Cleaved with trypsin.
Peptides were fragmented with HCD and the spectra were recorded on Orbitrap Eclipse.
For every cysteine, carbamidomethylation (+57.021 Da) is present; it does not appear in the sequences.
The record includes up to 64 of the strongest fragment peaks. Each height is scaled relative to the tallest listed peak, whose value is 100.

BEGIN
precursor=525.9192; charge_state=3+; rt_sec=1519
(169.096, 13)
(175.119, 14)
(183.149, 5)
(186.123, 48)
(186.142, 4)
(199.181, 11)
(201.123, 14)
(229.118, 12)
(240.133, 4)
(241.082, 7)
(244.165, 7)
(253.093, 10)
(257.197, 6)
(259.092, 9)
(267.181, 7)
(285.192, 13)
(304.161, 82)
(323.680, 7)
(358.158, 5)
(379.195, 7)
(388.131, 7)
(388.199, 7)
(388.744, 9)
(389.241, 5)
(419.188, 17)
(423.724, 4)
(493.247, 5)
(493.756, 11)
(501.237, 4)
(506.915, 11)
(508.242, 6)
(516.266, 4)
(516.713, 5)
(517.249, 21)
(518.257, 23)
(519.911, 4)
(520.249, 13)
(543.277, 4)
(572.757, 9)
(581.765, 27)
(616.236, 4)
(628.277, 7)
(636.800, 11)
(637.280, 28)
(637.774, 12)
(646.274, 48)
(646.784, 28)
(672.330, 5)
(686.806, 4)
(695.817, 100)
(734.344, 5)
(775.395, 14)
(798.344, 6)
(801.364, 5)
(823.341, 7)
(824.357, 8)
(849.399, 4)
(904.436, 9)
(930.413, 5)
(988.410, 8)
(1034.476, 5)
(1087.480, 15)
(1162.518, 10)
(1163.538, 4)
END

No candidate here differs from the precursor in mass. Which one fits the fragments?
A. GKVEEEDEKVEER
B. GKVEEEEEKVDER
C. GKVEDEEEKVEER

Candidate B, GKVEEEEEKVDER. Matched b and y ions per candidate: 13 for A, 18 for B and 9 for C.

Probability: 0.99
Identified fragments: 695.817 = y11++, 304.161 = y2, 186.123 = b2, 637.280 = y10-H2O++, 581.765 = y9++, 518.257 = y4, 517.249 = y8++, 419.188 = y3, 175.119 = y1, 775.395 = y6, 201.123 = internal VE-CO, 169.096 = b2-NH3, 285.192 = b3, 520.249 = precursor-NH3+++, 637.774 = y10-NH3++, 229.118 = internal VE, 506.915 = y12+++, 636.800 = b11++, 1162.518 = y9, 572.757 = y9-H2O++, 259.092 = internal EE, 904.436 = y7, 379.195 = y6-H2O++, 241.082 = internal EE-H2O, 267.181 = b3-H2O, 388.199 = y6++, 323.680 = y5++, 257.197 = a3, 508.242 = y8-H2O++, 801.364 = b7, 930.413 = b8, 358.158 = internal VEE, 519.911 = precursor-H2O+++, 543.277 = b5, 686.806 = y11-H2O++